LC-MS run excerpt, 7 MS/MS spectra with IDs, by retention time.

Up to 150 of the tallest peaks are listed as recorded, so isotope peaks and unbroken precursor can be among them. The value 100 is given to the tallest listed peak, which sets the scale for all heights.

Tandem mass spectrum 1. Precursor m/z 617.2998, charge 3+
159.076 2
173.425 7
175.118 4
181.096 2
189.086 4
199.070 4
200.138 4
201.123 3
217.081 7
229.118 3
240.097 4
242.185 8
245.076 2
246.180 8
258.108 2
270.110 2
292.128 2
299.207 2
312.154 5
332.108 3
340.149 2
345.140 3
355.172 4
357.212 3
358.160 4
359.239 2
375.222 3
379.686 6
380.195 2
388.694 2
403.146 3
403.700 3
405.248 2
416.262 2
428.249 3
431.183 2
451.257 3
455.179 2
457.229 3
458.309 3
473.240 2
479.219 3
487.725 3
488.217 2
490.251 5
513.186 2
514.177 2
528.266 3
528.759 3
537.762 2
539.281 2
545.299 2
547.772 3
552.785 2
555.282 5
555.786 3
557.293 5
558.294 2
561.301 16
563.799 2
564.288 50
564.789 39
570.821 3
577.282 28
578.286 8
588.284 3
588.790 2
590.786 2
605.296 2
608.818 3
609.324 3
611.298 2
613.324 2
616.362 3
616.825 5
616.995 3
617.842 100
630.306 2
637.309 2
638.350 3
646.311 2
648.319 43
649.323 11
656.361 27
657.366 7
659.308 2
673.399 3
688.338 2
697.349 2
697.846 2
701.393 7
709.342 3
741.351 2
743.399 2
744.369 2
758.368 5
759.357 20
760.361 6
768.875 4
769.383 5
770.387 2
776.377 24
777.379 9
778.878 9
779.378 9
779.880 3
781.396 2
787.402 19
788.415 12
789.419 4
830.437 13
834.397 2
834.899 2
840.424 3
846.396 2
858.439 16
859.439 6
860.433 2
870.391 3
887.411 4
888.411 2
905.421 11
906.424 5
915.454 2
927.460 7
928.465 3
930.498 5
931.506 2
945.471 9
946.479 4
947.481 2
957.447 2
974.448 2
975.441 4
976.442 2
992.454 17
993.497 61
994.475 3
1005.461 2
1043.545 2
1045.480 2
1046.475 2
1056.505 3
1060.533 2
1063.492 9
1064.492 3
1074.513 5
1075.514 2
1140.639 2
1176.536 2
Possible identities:
- AKVEEVMASEQASDEVK | confident, 99%
Mass error: +0.0 ppm
From protein: Pyruvate:ferredoxin oxidoreductase (nifJ, A0A3E2VL12)
Protein positions: 899-915
Labelled peaks:
y2	246.18
y3	375.22
y4	490.25
y5	577.28
y6	648.32
y7	776.38
y7^2	388.69
y8	905.42
y9	992.45
y10	1063.49
b2	200.14
b3	299.21
b4	428.25
b5	557.29
b6	656.36
b7	787.40
b8	858.44
b9	945.47
b9^2	473.24
b10	1074.51
b10^2	537.76
b12^2	637.31
y3-H2O	357.21
y6-H2O	630.31
y7-H2O	758.37
y7-NH3	759.36
y7-H2O^2	379.69
y8-H2O	887.41
y9-H2O	974.45
y9-H2O^2	487.73
y9-NH3^2	488.22
y10-H2O	1045.48
b5-H2O	539.28
b6-H2O	638.35
b8-H2O	840.42
b9-H2O	927.46
b10-H2O	1056.51
b10-H2O^2	528.76
p-H2O^3	611.30
internal AS	159.08
internal SE-CO	189.09
internal SE-H2O	199.07
internal VE-CO	201.12
internal SE	217.08
internal VE	229.12
internal EQ-H2O	240.10
internal DE	245.08
internal EQ	258.11
internal SDE	332.11
internal VEE-H2O	340.15
internal SEQ	345.14
internal VEE	358.16
internal ASDE	403.15
internal VEEV	457.23
b5 13C	558.29
y5 13C	578.29
y6 13C	649.32
b6 13C	657.37
y7-NH3 13C	760.36
y7 13C	777.38
b8 13C	859.44
y8-H2O 13C	888.41
y8 13C	906.42
b9-H2O 13C	928.47
b9 13C	946.48
b9 13C2	947.48
y10-H2O 13C	1046.48
y10 13C	1064.49
b10 13C	1075.51

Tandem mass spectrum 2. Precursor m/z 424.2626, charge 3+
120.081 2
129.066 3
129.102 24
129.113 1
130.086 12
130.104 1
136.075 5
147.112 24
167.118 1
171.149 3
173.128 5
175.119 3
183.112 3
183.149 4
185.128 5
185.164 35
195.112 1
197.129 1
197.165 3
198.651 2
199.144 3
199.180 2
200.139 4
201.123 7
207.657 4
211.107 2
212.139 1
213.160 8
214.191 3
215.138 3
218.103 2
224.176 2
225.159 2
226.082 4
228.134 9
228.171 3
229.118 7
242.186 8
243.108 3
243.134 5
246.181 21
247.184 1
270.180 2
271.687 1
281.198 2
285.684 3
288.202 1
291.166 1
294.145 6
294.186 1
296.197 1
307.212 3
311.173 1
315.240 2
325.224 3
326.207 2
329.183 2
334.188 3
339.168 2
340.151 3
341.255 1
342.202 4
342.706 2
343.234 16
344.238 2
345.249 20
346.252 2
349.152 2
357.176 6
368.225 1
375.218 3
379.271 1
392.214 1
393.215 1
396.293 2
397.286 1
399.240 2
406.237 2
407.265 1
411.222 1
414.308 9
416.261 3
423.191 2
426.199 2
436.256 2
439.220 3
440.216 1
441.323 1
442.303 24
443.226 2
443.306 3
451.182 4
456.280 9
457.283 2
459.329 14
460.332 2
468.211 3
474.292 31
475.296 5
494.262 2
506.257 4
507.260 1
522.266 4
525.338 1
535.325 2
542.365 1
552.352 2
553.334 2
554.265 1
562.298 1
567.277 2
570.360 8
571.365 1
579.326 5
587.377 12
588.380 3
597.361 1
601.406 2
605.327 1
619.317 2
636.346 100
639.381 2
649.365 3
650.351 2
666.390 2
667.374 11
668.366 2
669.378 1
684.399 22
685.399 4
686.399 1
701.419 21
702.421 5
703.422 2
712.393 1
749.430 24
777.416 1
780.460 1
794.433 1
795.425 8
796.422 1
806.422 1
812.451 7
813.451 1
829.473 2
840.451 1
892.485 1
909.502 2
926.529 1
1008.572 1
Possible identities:
- KITVQNLEVVK | confident, 99%
Mass error: +0.3 ppm
From protein: Large ribosomal subunit protein uL3 (rplC, A0ABV1D9G7)
Protein positions: 169-179
Labelled peaks:
y1	147.11
y2	246.18
y3	345.25
y3^2	173.13
y4	474.29
y5	587.38
y6	701.42
y7	829.47
b2	242.19
b3	343.23
b4	442.30
b5	570.36
b5^2	285.68
b6	684.40
b8	926.53
y1-H2O	129.10
y1-NH3	130.09
y2-H2O	228.17
y4-H2O	456.28
y7-NH3	812.45
y7-H2O^2	406.24
b2-H2O	224.18
b2-NH3	225.16
b3-H2O	325.22
b3-NH3	326.21
b5-H2O	552.35
b5-NH3	553.33
b6-H2O	666.39
b6-NH3	667.37
b7-NH3	780.46
b8-NH3	909.50
b9-NH3	1008.57
a2	214.19
a3	315.24
a4	414.31
a5	542.37
internal VV-CO	171.15
internal TV-H2O	183.11
internal IT-H2O	197.13
internal VV	199.14
internal VQ-CO	200.14
internal TV	201.12
internal EV-H2O	211.11
internal IT	215.14
internal VQ	228.13
internal EV	229.12
internal QN	243.11
internal LE	243.13
internal TVQ-H2O	311.17
internal TVQ	329.18
internal NLE-H2O	339.17
internal LEV	342.20
internal NLE	357.18
internal TVQN	443.23
y1-H2O 13C	130.10
y2 13C	247.18
b3 13C	344.24
y3 13C	346.25
b4 13C	443.31
y4-H2O 13C	457.28
y4 13C	475.30
b5 13C	571.37
y5 13C	588.38
b6 13C	685.40
b6 13C2	686.40
y6 13C	702.42
y6 13C2	703.42
y7-NH3 13C	813.45

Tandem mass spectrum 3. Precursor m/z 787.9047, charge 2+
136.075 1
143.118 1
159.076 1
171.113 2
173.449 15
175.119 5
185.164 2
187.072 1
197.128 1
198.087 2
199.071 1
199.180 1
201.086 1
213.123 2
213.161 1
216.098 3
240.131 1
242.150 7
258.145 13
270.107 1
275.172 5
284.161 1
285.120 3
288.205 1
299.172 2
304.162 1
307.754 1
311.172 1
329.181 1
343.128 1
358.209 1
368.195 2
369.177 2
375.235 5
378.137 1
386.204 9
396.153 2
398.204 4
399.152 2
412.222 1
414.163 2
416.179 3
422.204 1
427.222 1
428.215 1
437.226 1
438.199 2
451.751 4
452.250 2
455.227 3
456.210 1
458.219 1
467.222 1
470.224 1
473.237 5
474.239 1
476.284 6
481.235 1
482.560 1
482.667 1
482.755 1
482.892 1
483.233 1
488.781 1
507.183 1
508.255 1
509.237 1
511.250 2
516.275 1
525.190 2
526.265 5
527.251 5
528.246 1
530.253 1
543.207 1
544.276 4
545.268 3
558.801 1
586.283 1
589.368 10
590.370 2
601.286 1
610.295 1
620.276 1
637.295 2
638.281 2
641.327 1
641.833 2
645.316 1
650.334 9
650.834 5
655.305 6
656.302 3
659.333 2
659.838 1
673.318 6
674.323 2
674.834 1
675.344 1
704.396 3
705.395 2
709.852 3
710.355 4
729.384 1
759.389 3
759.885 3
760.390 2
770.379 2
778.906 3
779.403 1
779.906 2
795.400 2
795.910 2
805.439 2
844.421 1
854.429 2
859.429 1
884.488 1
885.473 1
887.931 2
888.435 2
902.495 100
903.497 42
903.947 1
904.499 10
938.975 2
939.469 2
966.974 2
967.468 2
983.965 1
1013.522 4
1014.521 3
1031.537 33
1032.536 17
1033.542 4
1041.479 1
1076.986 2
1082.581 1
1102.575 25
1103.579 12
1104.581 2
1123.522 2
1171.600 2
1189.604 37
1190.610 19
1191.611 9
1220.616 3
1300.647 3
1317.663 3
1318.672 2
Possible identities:
- SGLQSAEPTDLTSIR | confident, 99%
Mass error: +0.1 ppm
From protein: TIGR00268 family protein (CLOSTASPAR_05202, C0D7F5)
Protein positions: 9-23
Labelled peaks:
y1	175.12
y2	288.21
y3	375.24
y4	476.28
y5	589.37
y6	704.40
y7	805.44
y8	902.50
y8^2	451.75
y9	1031.54
y9^2	516.28
y10	1102.58
y11	1189.60
y12	1317.66
y12^2	659.33
b3	258.15
b4	386.20
b5	473.24
b6	544.28
b7	673.32
b8	770.38
y3-NH3	358.21
y8-H2O	884.49
y8-NH3	885.47
y9-H2O	1013.52
y11-H2O	1171.60
y12-NH3	1300.65
y12-H2O^2	650.33
b3-H2O	240.13
b4-H2O	368.20
b4-NH3	369.18
b5-H2O	455.23
b5-NH3	456.21
b6-H2O	526.27
b6-NH3	527.25
b7-H2O	655.31
p-H2O^2	778.91
internal GL-CO	143.12
internal SA	159.08
internal GL	171.11
internal QS-H2O	198.09
internal AE	201.09
internal QS	216.10
internal LQ	242.15
internal GLQ	299.17
internal LQS-H2O	311.17
internal LQS	329.18
internal QSAE	416.18
internal PTDL	427.22
y8^2 13C	452.25
b5 13C	474.24
y5 13C	590.37
y12-H2O^2 13C	650.83
y12^2 13C	659.84
b7 13C	674.32
y6 13C	705.40
p-H2O^2 13C	779.40
p-H2O^2 13C2	779.91
y8 13C	903.50
y8 13C2	904.50
y9-H2O 13C	1014.52
y9 13C	1032.54
y9 13C2	1033.54
y10 13C	1103.58
y10 13C2	1104.58
y11 13C	1190.61
y11 13C2	1191.61
y12 13C	1318.67

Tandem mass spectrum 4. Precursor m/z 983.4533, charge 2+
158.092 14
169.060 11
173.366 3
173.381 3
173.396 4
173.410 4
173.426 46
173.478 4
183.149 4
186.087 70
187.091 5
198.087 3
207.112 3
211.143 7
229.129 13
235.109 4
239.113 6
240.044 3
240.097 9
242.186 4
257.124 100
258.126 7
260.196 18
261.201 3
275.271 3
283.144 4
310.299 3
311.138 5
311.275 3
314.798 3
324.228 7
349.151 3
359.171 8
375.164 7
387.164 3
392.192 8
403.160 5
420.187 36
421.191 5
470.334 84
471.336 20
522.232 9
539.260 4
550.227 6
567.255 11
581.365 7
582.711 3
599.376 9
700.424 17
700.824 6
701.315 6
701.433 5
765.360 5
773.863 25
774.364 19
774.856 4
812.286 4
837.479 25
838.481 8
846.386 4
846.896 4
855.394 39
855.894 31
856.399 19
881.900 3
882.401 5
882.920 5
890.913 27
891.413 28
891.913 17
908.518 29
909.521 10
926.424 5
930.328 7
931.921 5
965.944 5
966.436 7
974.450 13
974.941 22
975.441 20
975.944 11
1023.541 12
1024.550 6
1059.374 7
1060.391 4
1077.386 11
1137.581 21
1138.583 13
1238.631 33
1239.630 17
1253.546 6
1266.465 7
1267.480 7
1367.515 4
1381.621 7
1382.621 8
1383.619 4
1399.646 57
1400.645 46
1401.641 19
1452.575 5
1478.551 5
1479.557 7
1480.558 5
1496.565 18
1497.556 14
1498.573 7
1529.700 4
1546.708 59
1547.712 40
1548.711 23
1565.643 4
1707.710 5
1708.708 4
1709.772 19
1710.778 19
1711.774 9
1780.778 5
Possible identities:
- NAAYFC[+58.0055]TNDAHTEPLLK | fairly confident, 90%
Labelled peaks:
y2	260.20
y4	470.33
y5	599.38
y6	700.42
y7	837.48
y8	908.52
y9	1023.54
y10	1137.58
y11	1238.63
y12	1399.65
y13	1546.71
y13^2	773.86
y14	1709.77
y14^2	855.39
y15^2	890.91
y16^2	926.42
b2	186.09
b3	257.12
b4	420.19
b5	567.26
b11	1266.47
b12	1367.52
b13	1496.57
y2-H2O	242.19
y5-H2O	581.37
y12-H2O	1381.62
y12-NH3	1382.62
y13-NH3	1529.70
y13-NH3^2	765.36
y14-H2O^2	846.39
y15-H2O^2	881.90
y15-NH3^2	882.40
b2-NH3	169.06
b3-H2O	239.11
b3-NH3	240.10
b4-NH3	403.16
b5-NH3	550.23
b7-NH3	812.29
b13-H2O	1478.55
b13-NH3	1479.56
a2	158.09
a3	229.13
a4	392.19
a5	539.26
p-H2O^2	974.45
p-NH3^2	974.94
internal PL-CO	183.15
internal AY-CO	207.11
internal PL	211.14
internal AY	235.11
internal YF-CO	283.14
internal YF	311.14
internal PLL	324.23
b2 13C	187.09
b3 13C	258.13
y2 13C	261.20
b4 13C	421.19
y4 13C	471.34
y6 13C	701.43
y13^2 13C	774.36
y7 13C	838.48
y14^2 13C	855.89
y14^2 13C2	856.40
y15^2 13C	891.41
y15^2 13C2	891.91
y8 13C	909.52
p-NH3^2 13C	975.44
p-NH3^2 13C2	975.94
y9 13C	1024.55
y10 13C	1138.58
y11 13C	1239.63
y12-NH3 13C	1383.62
y12 13C	1400.65
y12 13C2	1401.64
b13-NH3 13C	1480.56
b13 13C	1497.56
y13 13C	1547.71
y13 13C2	1548.71
y14 13C	1710.78
y14 13C2	1711.77

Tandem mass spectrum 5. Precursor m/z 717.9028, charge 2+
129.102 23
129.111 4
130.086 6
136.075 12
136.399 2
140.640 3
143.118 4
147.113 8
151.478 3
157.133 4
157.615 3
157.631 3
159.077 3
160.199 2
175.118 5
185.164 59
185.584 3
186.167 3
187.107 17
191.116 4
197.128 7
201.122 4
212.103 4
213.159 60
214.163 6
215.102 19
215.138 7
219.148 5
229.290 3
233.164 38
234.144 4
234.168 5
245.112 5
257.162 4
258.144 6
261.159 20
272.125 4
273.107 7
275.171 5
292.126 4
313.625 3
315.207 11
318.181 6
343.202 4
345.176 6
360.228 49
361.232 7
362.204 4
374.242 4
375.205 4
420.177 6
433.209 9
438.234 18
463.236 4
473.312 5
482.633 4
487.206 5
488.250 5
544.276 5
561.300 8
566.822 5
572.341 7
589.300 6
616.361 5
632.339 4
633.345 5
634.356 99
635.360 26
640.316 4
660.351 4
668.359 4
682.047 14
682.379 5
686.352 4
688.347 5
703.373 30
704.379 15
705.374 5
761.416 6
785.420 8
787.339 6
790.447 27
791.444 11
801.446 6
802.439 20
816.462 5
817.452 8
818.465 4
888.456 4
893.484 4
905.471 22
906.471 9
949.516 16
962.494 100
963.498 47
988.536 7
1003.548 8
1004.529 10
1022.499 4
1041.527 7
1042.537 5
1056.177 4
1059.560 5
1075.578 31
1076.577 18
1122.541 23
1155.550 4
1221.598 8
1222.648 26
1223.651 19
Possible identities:
- VIFLGDGVPVYQK | confident, 99%
Mass error: -0.6 ppm
From protein: tRNA (Adenosine(37)-N6)-threonylcarbamoyltransferase complex dimerization subunit type 1 TsaB (tsaB, A0A3E2V467)
Protein positions: 157-169
Labelled peaks:
y1	147.11
y2	275.17
y3	438.23
y5	634.36
y7	790.45
y8	905.47
y9	962.49
y10	1075.58
y11	1222.65
b2	213.16
b3	360.23
b4	473.31
b8	801.45
y1-H2O	129.10
y1-NH3	130.09
y2-H2O	257.16
y2-NH3	258.14
a2	185.16
internal VP	197.13
internal IF-CO	233.16
internal IF	261.16
internal DGV	272.13
internal FLG	318.18
internal IFL	374.24
internal FLGD	433.21
internal PVYQ	488.25
immonium Y	136.08
a2 13C	186.17
b2 13C	214.16
internal IF-CO 13C	234.17
b3 13C	361.23
y5 13C	635.36
y7 13C	791.44
y8 13C	906.47
y9 13C	963.50
y10 13C	1076.58
y11 13C	1223.65
Probably mixed in: ASAEAWLAAVGTER (2+, m/z 716.36): b2 159.08, y1 175.12, y5 561.30, y6 632.34, y7 703.37, y8 816.46

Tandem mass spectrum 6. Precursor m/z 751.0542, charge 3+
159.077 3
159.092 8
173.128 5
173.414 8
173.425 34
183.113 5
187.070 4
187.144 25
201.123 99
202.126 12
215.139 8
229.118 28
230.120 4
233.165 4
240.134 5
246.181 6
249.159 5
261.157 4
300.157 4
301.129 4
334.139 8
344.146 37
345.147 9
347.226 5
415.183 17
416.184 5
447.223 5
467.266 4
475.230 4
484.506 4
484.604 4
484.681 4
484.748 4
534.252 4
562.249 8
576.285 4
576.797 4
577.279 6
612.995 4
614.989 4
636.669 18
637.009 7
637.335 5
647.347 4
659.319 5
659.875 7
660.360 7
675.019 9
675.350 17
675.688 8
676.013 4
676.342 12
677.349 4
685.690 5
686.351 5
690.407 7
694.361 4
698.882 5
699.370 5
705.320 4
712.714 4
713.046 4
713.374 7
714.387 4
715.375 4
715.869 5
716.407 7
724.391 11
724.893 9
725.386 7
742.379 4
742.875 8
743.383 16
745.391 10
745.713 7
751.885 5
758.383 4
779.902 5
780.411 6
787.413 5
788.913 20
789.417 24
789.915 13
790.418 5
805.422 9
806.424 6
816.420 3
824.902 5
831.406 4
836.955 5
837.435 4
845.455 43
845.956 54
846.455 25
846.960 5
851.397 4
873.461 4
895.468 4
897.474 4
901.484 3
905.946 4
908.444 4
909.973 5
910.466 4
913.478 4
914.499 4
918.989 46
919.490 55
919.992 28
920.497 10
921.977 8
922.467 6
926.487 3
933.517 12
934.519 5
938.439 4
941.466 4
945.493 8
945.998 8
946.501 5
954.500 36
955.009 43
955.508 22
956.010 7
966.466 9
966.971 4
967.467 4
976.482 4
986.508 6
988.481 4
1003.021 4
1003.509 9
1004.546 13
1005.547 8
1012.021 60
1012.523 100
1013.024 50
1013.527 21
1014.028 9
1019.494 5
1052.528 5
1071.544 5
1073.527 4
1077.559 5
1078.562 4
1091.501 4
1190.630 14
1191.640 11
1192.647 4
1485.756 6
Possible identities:
- DLDAFLEEKWAKDETLTVK | confident, 99%
Mass error: -0.5 ppm
From protein: Elongation factor Ts (tsf, A0ABV1DJ93)
Protein positions: 109-127
Labelled peaks:
y2	246.18
y3	347.23
y6	690.41
y7	805.42
y8	933.52
y8^2	467.27
y9	1004.55
y10	1190.63
y11^2	659.88
y12^2	724.39
y13^2	788.91
y14^2	845.46
y15^2	918.99
y16^2	954.50
y17^2	1012.02
y17^3	675.02
y18^3	712.71
b2	229.12
b3	344.15
b4	415.18
b5	562.25
y7-H2O	787.41
y12-H2O^2	715.38
y12-NH3^2	715.87
y13-H2O^2	779.90
y13-NH3^2	780.41
y14-NH3^2	836.96
y15-H2O^2	909.97
y16-H2O^2	945.49
y17-H2O^2	1003.02
a2	201.12
a5	534.25
p-NH3^3	745.39
internal DA-CO	159.08
internal DA	187.07
internal TL-CO	187.14
internal TL	215.14
internal FL-CO	233.17
internal FL	261.16
internal LDA	300.16
internal DAF	334.14
internal LDAF	447.22
immonium W	159.09
a2 13C	202.13
b2 13C	230.12
b3 13C	345.15
b4 13C	416.18
y17^3 13C	675.35
y17^3 13C2	675.69
y18^3 13C	713.05
y18^3 13C2	713.37
y12^2 13C	724.89
y13^2 13C	789.42
y13^2 13C2	789.92
y13^2 13C3	790.42
y7 13C	806.42
y14^2 13C	845.96
y14^2 13C2	846.46
y14^2 13C3	846.96
y15^2 13C	919.49
y15^2 13C2	919.99
y15^2 13C3	920.50
y8 13C	934.52
y16-H2O^2 13C	946.00
y16-H2O^2 13C2	946.50
y16^2 13C	955.01
y16^2 13C2	955.51
y16^2 13C3	956.01
y9 13C	1005.55
y17^2 13C	1012.52
y17^2 13C2	1013.02
y17^2 13C3	1013.53
y10 13C	1191.64
y10 13C2	1192.65

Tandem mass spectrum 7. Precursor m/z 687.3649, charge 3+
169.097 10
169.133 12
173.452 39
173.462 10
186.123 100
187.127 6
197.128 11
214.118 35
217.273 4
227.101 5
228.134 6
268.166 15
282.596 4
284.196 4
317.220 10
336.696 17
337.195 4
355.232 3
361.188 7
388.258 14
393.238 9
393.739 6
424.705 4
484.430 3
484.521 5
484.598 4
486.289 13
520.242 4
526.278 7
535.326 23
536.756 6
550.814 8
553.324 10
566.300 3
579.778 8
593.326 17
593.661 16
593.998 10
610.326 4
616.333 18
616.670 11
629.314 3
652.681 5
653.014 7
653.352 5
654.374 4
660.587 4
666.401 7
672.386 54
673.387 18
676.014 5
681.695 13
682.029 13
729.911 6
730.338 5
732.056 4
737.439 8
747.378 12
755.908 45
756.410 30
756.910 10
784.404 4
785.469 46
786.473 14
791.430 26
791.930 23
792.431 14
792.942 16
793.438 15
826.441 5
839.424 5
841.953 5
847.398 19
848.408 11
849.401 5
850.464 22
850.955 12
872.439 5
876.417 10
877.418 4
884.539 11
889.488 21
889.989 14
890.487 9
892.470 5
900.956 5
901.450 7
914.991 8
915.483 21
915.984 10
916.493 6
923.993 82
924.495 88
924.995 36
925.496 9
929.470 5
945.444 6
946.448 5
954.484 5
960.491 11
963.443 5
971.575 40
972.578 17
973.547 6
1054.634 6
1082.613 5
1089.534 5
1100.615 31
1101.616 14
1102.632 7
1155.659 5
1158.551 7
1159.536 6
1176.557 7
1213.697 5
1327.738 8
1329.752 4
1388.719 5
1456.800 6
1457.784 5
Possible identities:
- NVFDKENIESVIHFAGLK | confident, 99%
Mass error: -0.5 ppm
From protein: UDP-glucose 4-epimerase (galE, A0A3E2VGP0)
Protein positions: 67-84
Labelled peaks:
y3	317.22
y4	388.26
y5	535.33
y5^2	268.17
y6	672.39
y6^2	336.70
y7	785.47
y7^2	393.24
y8	884.54
y9	971.58
y9^2	486.29
y10	1100.62
y10^2	550.81
y11	1213.70
y12	1327.74
y13	1456.80
y15^2	850.46
y16^2	923.99
y16^3	616.33
b2	214.12
b3	361.19
b7	847.40
b8	960.49
b9	1089.53
b10	1176.56
b12	1388.72
b15^2	872.44
b16^2	900.96
y10-H2O	1082.61
y15-NH3^2	841.95
y16-H2O^2	914.99
y16-NH3^2	915.48
b9-NH3^2	536.76
b10-H2O	1158.55
b10-NH3	1159.54
b10-H2O^2	579.78
b11-H2O^2	629.31
a2	186.12
p-NH3^3	681.70
internal NI	228.13
internal FDKE	520.24
a2 13C	187.13
y6^2 13C	337.20
y7^2 13C	393.74
y16^3 13C	616.67
y6 13C	673.39
p-NH3^3 13C	682.03
y7 13C	786.47
b7 13C	848.41
b16^2 13C	901.45
y16-NH3^2 13C	915.98
y16-NH3^2 13C2	916.49
y16^2 13C	924.50
y16^2 13C2	925.00
y16^2 13C3	925.50
y9 13C	972.58
y10 13C	1101.62

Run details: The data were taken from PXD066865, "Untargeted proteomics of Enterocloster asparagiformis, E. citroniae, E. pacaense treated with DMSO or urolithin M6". Sample conditions: material: cell lysate; treatment: vehicle (DMSO); time: 4 h. Digestion: trypsin. Acquisition was done on Orbitrap Fusion.